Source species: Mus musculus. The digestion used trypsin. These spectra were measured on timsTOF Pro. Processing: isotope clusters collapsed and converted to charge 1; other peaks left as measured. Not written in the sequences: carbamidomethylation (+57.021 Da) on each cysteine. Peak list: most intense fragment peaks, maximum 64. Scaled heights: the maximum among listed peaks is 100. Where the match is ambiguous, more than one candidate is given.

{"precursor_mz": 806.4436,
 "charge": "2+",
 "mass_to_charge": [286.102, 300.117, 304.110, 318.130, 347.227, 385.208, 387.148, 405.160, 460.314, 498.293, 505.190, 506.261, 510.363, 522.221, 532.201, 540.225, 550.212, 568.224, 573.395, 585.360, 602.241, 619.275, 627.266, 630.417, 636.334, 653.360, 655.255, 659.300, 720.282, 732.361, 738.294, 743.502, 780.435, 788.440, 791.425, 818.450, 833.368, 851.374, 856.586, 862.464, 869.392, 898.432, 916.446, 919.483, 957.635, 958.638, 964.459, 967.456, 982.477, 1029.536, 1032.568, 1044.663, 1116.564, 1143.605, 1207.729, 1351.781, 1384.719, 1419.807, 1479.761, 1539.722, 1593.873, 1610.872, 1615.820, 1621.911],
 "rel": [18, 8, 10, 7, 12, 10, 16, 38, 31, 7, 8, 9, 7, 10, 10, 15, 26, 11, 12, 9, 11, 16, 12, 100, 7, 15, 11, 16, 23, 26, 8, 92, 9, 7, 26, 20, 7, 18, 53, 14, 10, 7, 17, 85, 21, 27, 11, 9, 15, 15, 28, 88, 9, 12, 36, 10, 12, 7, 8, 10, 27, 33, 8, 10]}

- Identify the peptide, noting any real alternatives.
  SSETYSTLIGLLLSK
Probability: 99%

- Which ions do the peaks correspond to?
  286.10 (b3-H2O), 300.12 (int. SET-H2O), 304.11 (b3), 318.13 (int. SET), 347.23 (y3), 387.15 (b4-H2O), 405.16 (b4), 460.31 (y4), 540.23 (a5), 550.21 (b5-H2O), 568.22 (b5), 573.40 (y5), 630.42 (y6), 655.26 (b6), 738.29 (b7-H2O), 743.50 (y7), 851.37 (b8-H2O), 856.59 (y8), 869.39 (b8), 957.64 (y9), 964.46 (b9-H2O), 982.48 (b9), 1044.66 (y10), 1207.73 (y11), 1419.81 (y13-H2O)

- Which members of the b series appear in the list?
  b3, b4, b5, b6, b8 and b9.

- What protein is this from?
  Leucine-rich PPR motif-containing protein, mitochondrial (Lrpprc, Q6PB66), residues 1065 to 1079.

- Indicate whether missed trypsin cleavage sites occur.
  Zero.